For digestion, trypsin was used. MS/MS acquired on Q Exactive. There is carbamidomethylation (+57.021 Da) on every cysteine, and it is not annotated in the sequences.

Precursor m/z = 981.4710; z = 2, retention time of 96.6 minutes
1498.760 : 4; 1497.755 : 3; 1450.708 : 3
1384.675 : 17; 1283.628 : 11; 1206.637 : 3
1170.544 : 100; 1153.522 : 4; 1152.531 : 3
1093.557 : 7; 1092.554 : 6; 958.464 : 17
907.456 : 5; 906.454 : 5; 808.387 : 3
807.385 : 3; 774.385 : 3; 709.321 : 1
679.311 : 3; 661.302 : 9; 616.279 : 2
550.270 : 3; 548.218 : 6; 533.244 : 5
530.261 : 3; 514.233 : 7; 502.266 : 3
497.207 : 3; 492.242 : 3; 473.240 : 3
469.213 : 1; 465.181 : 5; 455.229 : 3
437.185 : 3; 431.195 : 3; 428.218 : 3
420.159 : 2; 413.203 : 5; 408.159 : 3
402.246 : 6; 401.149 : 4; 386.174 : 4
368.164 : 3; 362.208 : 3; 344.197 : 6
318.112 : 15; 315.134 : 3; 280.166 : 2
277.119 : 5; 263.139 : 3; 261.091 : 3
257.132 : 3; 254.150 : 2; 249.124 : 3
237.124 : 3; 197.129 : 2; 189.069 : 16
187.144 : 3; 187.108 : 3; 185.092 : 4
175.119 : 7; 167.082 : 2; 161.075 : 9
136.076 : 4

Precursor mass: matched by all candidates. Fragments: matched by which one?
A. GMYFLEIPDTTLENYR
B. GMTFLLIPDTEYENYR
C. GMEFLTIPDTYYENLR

C, namely GMEFLTIPDTYYENLR. Matching b and y ions: 2 for A, 4 for B and 11 for C.

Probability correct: 0.99
Annotated peaks: 1170.544 [y9]; 958.464 [y7]; 1384.675 [y11]; 189.069 [b2]; 318.112 [b3]; 1283.628 [y10]; 161.075 [a2]; 661.302 [b6-18]; 175.119 [y1]; 344.197 [internal-FLT-18]; 402.246 [y3]; 465.181 [b4]; 277.119 [internal-EF]; 1153.522 [y9-17]; 136.076 [immonium Y]; 1498.760 [y12 M+1]; 261.091 [internal-ME]; 1497.755 [y12]; 679.311 [b6]; 362.208 [internal-FLT]; 249.124 [internal-EF-28]; 437.185 [a4]; 1152.531 [y9-18]; 774.385 [b7-18]; 408.159 [internal-MEF]